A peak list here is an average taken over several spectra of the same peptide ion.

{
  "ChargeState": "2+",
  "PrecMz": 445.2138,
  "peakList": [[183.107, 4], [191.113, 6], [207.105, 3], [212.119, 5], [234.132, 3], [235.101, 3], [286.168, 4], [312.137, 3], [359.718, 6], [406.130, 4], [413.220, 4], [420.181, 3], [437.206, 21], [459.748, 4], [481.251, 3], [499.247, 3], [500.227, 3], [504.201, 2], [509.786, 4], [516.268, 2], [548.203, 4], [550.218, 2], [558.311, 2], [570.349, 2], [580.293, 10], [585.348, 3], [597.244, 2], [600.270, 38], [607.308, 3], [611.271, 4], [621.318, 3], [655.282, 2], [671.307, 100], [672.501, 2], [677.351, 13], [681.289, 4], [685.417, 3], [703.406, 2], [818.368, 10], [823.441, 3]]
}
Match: AFAYFDR, very likely, 95%
Modifications: none | Molecular formula: C43H56N10O11 | Matched intensity: 59%
Ions assigned: 437.206 is y3, 671.307 is y5, 818.368 is y6, 600.270 is b5, 420.181 is y3-NH3, 191.113 is a2

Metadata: Sample origin: Zea mays. Fragmentation was done with CID.